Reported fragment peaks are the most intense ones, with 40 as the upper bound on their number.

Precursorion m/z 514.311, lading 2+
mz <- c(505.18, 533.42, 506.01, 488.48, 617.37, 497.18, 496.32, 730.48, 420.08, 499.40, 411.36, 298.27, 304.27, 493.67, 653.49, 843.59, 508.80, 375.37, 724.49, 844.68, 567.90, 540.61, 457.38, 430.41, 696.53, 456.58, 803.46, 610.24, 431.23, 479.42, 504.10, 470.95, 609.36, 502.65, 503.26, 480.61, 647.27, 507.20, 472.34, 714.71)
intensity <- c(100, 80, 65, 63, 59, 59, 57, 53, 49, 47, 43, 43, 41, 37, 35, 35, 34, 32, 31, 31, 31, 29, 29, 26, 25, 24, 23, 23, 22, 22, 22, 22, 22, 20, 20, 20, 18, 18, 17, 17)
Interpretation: AILLEIAER
Match confidence: secure
Other candidates: -
PTMs: none | Formula: C46H82N12O14 | Calculated mass: 1026.6073 Da | Share of listed intensity explained: 39% | Bond coverage: 6 of 8 | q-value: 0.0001 | Precursor neutral mass: 1026.607 Da | Stretches of unproven order: A1-I2, E8-R9
Ions assigned:
505.18 → parent-18(2+)
488.48 → y_4
617.37 → y_5
730.48 → y_6
411.36 → b_4
298.27 → b_3
304.27 → y_2
653.49 → b_6
843.59 → y_7
375.37 → y_3
724.49 → b_7
696.53 → a_7

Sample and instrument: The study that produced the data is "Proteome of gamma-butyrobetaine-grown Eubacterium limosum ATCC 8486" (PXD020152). The sample was prepared from Eubacterium limosum. Experimental condition: strain: ATCC 8486; genome: CP019962.1; material: cells; treatment: gamma-butyrobetaine as growth substrate; dose: 50 mM; medium: defined anaerobic low salt medium. Peptides were produced with trypsin as the protease. Instrument: Orbitrap Fusion. Fragment masses are of low resolution, good to about 0.5 m/z.